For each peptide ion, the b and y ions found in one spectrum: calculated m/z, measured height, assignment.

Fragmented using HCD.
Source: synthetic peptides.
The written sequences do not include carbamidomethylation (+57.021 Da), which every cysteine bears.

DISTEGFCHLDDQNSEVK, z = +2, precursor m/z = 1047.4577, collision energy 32
m=147.113 i=4199 y1
m=229.118 i=5698 b2
m=246.181 i=6499 y2
m=316.150 i=1000 b3
m=375.224 i=1000 y3
m=462.256 i=2600 y4
m=576.299 i=1200 y5
m=592.781 i=700 y10++
m=603.262 i=700 b6
m=672.796 i=1100 y11++
m=704.357 i=5000 y6
m=774.841 i=5801 y13++
m=819.384 i=3301 y7
m=839.362 i=1100 y14++
m=889.886 i=5400 y15++
m=933.402 i=10000 y16++
m=934.411 i=7598 y8
m=989.944 i=2800 y17++
m=1160.504 i=2100 b10
m=1184.554 i=6401 y10
m=1275.531 i=3301 b11
m=1344.585 i=5898 y11
m=1390.558 i=3701 b12
m=1491.653 i=1100 y12
m=1518.617 i=2000 b13
m=1548.675 i=4700 y13
m=1632.659 i=700 b14

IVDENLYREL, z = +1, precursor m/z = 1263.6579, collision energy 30
m=328.187 i=200 b3
m=417.246 i=400 y3
m=457.229 i=300 b4
m=571.272 i=1100 b5
m=580.309 i=700 y4
m=684.356 i=1000 b6
m=693.393 i=600 y5
m=807.436 i=2800 y6
m=936.479 i=10000 y7
m=1003.521 i=1400 b8
m=1051.505 i=800 y8
m=1132.563 i=900 b9
m=1150.574 i=5000 y9

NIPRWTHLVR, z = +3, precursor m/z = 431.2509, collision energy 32
m=175.119 i=1500 y1
m=228.134 i=200 b2
m=262.669 i=300 y4++
m=274.187 i=400 y2
m=387.271 i=900 y3
m=484.283 i=200 y7++
m=532.809 i=10000 y8++
m=589.351 i=400 y9++
m=625.378 i=200 y5
m=811.457 i=600 y6

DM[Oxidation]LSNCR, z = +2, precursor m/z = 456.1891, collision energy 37
m=175.119 i=6401 y1
m=263.070 i=3899 b2
m=335.150 i=900 y2
m=449.193 i=1801 y3
m=536.225 i=10000 y4
m=649.309 i=8701 y5

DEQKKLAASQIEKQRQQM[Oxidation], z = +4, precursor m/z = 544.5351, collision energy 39
m=166.053 i=7202 y1
m=245.077 i=9800 b2
m=294.112 i=1000 y2
m=315.166 i=600 b5++
m=371.708 i=3799 b6++
m=373.135 i=3301 b3
m=407.227 i=1500 b7++
m=417.716 i=2700 y6++
m=442.745 i=800 b8++
m=482.237 i=2600 y7++
m=486.261 i=1500 b9++
m=501.230 i=1100 b4
m=533.290 i=800 b14+++
m=538.779 i=5298 y8++
m=550.291 i=3401 b10++
m=558.970 i=1100 y14+++
m=578.271 i=5200 y4
m=601.668 i=1400 y15+++
m=602.809 i=2700 y9++
m=606.833 i=700 b11++
m=628.010 i=700 b16+++
m=629.325 i=4299 b5
m=644.355 i=900 y16+++
m=646.325 i=8799 y10++
m=670.696 i=1000 b17+++
m=671.354 i=1500 b12++
m=681.843 i=8799 y11++
m=706.330 i=8599 y5
m=717.362 i=10000 y12++
m=742.409 i=4099 b6
m=773.904 i=4500 y13++
m=813.446 i=800 b7
m=834.425 i=6001 y6
m=837.951 i=2000 y14++
m=884.484 i=1100 b8
m=963.468 i=5898 y7
m=1076.552 i=1500 y8
m=1099.574 i=900 b10

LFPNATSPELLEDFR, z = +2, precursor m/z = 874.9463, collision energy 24
m=261.160 i=400 b2
m=322.187 i=700 y2
m=437.214 i=100 y3
m=543.293 i=200 b5
m=566.257 i=200 y4
m=644.340 i=200 b6
m=679.341 i=300 y5
m=731.372 i=200 b7
m=744.870 i=10000 y13++
m=792.425 i=100 y6
m=818.404 i=600 y14++
m=1018.520 i=1600 y8
m=1105.552 i=900 y9
m=1206.600 i=900 y10
m=1277.637 i=500 y11
m=1391.680 i=200 y12
m=1488.733 i=500 y13

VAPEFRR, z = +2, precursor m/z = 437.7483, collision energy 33
m=171.113 i=1000 b2
m=175.119 i=4399 y1
m=304.169 i=300 y4++
m=331.220 i=200 y2
m=352.696 i=10000 y5++
m=388.214 i=4299 y6++
m=478.288 i=600 y3
m=607.331 i=500 y4
m=700.378 i=400 b6
m=704.384 i=2400 y5
m=775.421 i=200 y6

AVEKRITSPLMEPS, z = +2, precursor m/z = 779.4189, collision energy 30
m=106.050 i=600 y1
m=171.113 i=400 b2
m=203.103 i=10000 y2
m=332.145 i=400 y3
m=443.261 i=100 b8++
m=491.788 i=200 b9++
m=548.330 i=1200 b10++
m=584.352 i=300 b5
m=613.850 i=1400 b11++
m=673.323 i=400 y6
m=678.371 i=3501 b12++
m=697.436 i=200 b6
m=726.898 i=500 b13++
m=798.483 i=400 b7
m=885.515 i=600 b8
m=1095.652 i=1200 b10
m=1130.587 i=100 y10
m=1226.693 i=1600 b11
m=1355.735 i=4900 b12

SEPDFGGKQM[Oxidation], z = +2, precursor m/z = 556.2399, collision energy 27
m=166.053 i=400 y1
m=217.082 i=800 b2
m=294.112 i=100 y2
m=448.203 i=10000 y8++
m=479.228 i=300 y4
m=536.250 i=1200 y5
m=683.318 i=1500 y6
m=798.345 i=900 y7
m=895.398 i=1700 y8

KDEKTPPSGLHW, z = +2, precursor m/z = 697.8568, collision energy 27
m=205.097 i=500 y1
m=244.129 i=1300 b2
m=342.156 i=3501 y2
m=373.172 i=1000 b3
m=397.203 i=200 y7++
m=455.240 i=200 y3
m=501.267 i=2600 b4
m=511.775 i=100 y9++
m=512.262 i=300 y4
m=527.282 i=100 b10++
m=576.296 i=500 y10++
m=595.812 i=7998 b11++
m=599.294 i=300 y5
m=602.314 i=3401 b5
m=633.809 i=1500 y11++
m=696.346 i=900 y6
m=699.367 i=200 b6
m=793.399 i=10000 y7
m=883.452 i=200 b8
m=894.447 i=2600 y8
m=940.473 i=200 b9
m=1022.542 i=700 y9
m=1053.557 i=2200 b10
m=1151.584 i=1100 y10
m=1190.616 i=200 b11
m=1266.611 i=500 y11

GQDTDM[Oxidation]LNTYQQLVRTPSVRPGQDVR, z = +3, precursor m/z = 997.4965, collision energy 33
m=175.119 i=1200 y1
m=186.087 i=500 b2
m=274.187 i=10000 y2
m=301.114 i=300 b3
m=402.162 i=100 b4
m=555.804 i=200 y10++
m=606.328 i=200 y11++
m=671.347 i=500 y6
m=1000.045 i=100 y17++
m=1050.569 i=200 y18++
m=1107.591 i=300 y19++
m=1164.133 i=100 y20++
m=1359.151 i=500 b24++

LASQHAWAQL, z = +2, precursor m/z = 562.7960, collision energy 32
m=132.102 i=4700 y1
m=185.128 i=5498 b2
m=260.160 i=2300 y2
m=272.160 i=300 b3
m=331.198 i=1000 y3
m=397.701 i=1300 b7++
m=400.219 i=300 b4
m=433.219 i=2000 b8++
m=497.249 i=700 b9++
m=506.254 i=700 y9++
m=537.278 i=2300 b5
m=608.315 i=6201 b6
m=725.373 i=800 y6
m=794.394 i=7100 b7
m=865.432 i=10000 b8
m=940.464 i=1600 y8
m=993.490 i=3000 b9
m=1011.501 i=1300 y9